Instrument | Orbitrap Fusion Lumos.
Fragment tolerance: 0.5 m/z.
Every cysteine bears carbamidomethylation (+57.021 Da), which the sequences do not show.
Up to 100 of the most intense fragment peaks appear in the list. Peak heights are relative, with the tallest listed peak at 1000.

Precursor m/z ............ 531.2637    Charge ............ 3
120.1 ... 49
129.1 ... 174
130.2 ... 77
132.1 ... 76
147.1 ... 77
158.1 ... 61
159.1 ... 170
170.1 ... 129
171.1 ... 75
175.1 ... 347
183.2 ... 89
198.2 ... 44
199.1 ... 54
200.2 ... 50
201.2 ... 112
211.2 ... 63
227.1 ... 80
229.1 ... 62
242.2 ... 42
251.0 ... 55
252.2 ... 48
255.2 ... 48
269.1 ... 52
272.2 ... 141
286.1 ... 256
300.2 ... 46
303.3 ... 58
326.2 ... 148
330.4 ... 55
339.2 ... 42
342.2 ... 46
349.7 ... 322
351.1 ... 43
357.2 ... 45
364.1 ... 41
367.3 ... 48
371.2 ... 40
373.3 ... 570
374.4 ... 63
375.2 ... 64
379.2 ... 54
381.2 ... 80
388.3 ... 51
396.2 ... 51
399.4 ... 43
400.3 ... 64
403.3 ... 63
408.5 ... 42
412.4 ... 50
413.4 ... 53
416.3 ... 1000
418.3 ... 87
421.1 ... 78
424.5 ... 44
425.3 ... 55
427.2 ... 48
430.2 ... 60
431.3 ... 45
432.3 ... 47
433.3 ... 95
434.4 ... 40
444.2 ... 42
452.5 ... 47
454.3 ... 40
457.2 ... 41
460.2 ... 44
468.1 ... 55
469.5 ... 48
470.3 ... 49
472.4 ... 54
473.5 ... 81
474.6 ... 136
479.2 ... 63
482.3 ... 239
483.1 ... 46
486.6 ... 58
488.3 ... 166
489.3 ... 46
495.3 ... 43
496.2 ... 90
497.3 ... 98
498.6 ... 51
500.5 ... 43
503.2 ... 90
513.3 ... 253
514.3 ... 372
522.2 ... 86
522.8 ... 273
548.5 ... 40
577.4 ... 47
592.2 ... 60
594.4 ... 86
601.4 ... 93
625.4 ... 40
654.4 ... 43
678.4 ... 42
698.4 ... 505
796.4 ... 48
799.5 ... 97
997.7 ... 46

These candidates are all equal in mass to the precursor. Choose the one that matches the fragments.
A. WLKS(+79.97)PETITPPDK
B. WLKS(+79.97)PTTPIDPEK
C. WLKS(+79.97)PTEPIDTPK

B. How many b and y ions match? 4 for A, 11 for B and 6 for C.

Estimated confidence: fairly confident
Peaks accounted for: 129.1 = y1-H2O, 147.1 = y1, 159.1 = imm W, 272.2 = a2, 300.2 = b2, 349.7 = y6++, 373.3 = y3, 374.4 = y3 isotope, 488.3 = y4, 489.3 = y4 isotope, 496.2 = b8++, 497.3 = b4-H3PO4, 594.4 = b5-H3PO4, 601.4 = y5, 654.4 = y12-H3PO4++, 698.4 = y6, 799.5 = y7